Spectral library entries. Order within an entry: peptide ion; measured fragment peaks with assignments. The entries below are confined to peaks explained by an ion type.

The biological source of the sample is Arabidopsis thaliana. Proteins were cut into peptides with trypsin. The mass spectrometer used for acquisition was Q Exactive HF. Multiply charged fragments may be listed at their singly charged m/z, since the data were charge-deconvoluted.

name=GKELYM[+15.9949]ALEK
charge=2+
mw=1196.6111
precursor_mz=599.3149
Mass, Rel. Int., Ion
84.081, 69, immonium K-NH3
86.097, 101, immonium L/I
101.108, 12, immonium K
129.102, 84, y1-H2O
130.086, 42, y1-NH3
136.076, 23, immonium Y
147.113, 81, y1
287.170, 14, a3
297.156, 28, b3-H2O
315.166, 84, b3
428.251, 12, b4
452.734, 13, b8-H2O(2+)
526.261, 20, b9(2+)
573.301, 12, b5-H2O
591.306, 27, b5
607.320, 22, y5
752.366, 15, y6-H2O
770.380, 99, y6
865.445, 10, y7-H2O
883.466, 96, y7
922.475, 94, b8
1023.522, 25, a9
1033.506, 40, b9-H2O
1051.522, 40, b9
1123.572, 43, y9-NH3
1197.617, 1000, precursor
//
Estimated confidence: secure

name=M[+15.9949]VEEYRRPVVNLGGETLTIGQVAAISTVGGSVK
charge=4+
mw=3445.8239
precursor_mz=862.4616
Mass, Rel. Int., Ion
242.150, 16, internal-VAA
246.181, 15, y2
285.157, 26, internal-NLG
299.172, 53, internal-IGQ
333.212, 16, y3
356.193, 12, internal-GQVA
390.234, 44, y4
400.220, 19, internal-TIGQ
447.256, 97, y5
546.324, 68, y6
599.841, 13, y13-H2O(2+)
647.371, 121, y7
734.405, 340, y8
847.490, 248, y9
918.526, 320, y10
989.562, 593, y11
1180.114, 233, b21(2+)
1216.682, 45, y13
1273.709, 86, y14
1745.869, 134, b15
1828.897, 119, b16-H2O
1846.912, 301, b16
1895.984, 24, b17-CH4SO
1931.994, 31, a17
1959.994, 469, b17
1997.040, 61, b18-CH4SO
2033.047, 28, a18
2043.031, 972, b18-H2O
2061.042, 1000, b18
2110.129, 52, b19-CH4SO
2146.135, 76, a19
2156.116, 246, b19-H2O
2174.127, 286, b19
2213.126, 16, b20-H2O
2231.145, 322, b20
2341.212, 25, b21-H2O
2359.209, 68, b21
2458.272, 260, b22
2529.310, 61, b23
//
Estimated confidence: secure

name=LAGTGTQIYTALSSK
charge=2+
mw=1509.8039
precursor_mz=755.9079
Mass, Rel. Int., Ion
129.103, 149, y1-H2O
130.087, 48, y1-NH3
131.081, 65, internal-GT-CO
136.076, 83, immonium Y
147.113, 126, y1
157.134, 439, a2
159.077, 132, internal-GT
185.129, 486, b2
212.103, 57, internal-TQ-H2O
230.113, 121, internal-TQ
234.145, 187, y2
242.150, 304, b3
269.124, 81, internal-GTQ-H2O
287.135, 83, internal-GTQ
315.204, 63, a4
317.146, 67, internal-GTGT
321.177, 512, y3
325.188, 102, b4-H2O
343.198, 117, b4
372.224, 60, a5
382.210, 68, b5-H2O
400.222, 79, b5
434.261, 206, y4
483.255, 124, b6-H2O
496.780, 46, y9-H2O(2+)
501.268, 51, b6
505.298, 233, y5
606.347, 404, y6
611.317, 171, b7-H2O
629.329, 85, b7
663.854, 46, y13(2+)
664.350, 57, y13(2+) iso1
769.410, 1000, y7
882.495, 636, y8
988.513, 46, b10-H2O
993.526, 79, y9-NH3
1010.553, 485, y9
1111.604, 258, y10
1150.605, 214, y11-H2O
1168.621, 647, y11
1269.674, 169, y12
1308.683, 478, y13-H2O
1326.690, 418, y13
1379.721, 215, y14-H2O
1397.730, 179, y14
//
Estimated confidence: secure

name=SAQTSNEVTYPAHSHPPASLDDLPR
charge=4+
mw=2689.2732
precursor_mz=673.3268
Mass, Rel. Int., Ion
201.123, 103, internal-VT
202.083, 28, internal-SN
212.104, 27, internal-QT-H2O
230.114, 24, internal-QT
244.092, 36, internal-NE
272.171, 21, y2
287.135, 40, b3
330.167, 37, internal-EVT
331.125, 44, internal-SNE
343.161, 28, internal-NEV
385.255, 110, y3
388.182, 21, b4
432.170, 38, internal-TSNE
500.283, 59, y4
530.247, 93, internal-PAHSH
615.311, 56, y5
718.302, 26, b7
756.877, 29, y14(2+)
815.418, 29, y7
886.455, 18, y8
983.520, 110, y9
1062.554, 29, y10-H2O
1080.569, 678, y10
1217.617, 71, y11
1304.653, 44, y12
1441.719, 83, y13
1591.776, 68, y15-H2O
1609.807, 1000, y15
1772.870, 334, y16
1855.889, 42, y17-H2O
1873.918, 637, y17
1972.986, 291, y18
2102.038, 62, y19
2216.059, 87, y20
2303.087, 92, y21
2404.145, 87, y22
2498.151, 53, b24-H2O
2514.190, 177, y23-H2O
//
Estimated confidence: secure

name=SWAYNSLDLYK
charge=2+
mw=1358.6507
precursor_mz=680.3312
Mass, Rel. Int., Ion
129.102, 97, y1-H2O
130.086, 49, y1-NH3
136.076, 133, immonium Y
147.113, 134, y1
159.091, 123, immonium W
173.128, 57, internal-SL-CO
201.122, 45, internal-SL
202.083, 14, internal-NS
207.113, 62, internal-AY-CO
229.119, 24, internal-LD
235.108, 39, internal-AY
246.124, 1000, a2
274.118, 930, b2
310.176, 128, y2
315.165, 12, internal-NSL
316.149, 28, internal-SLD
345.155, 291, b3
349.149, 14, internal-AYN
365.146, 10, internal-YNS
423.260, 121, y3
436.181, 25, internal-AYNS
538.287, 150, y4
651.368, 63, y5
738.403, 165, y6
835.415, 43, y7-NH3
852.448, 313, y7
998.476, 24, y8-NH3
1015.510, 447, y8
1068.529, 23, y9-H2O
1069.518, 39, y9-NH3
1086.547, 917, y9
//
Estimated confidence: secure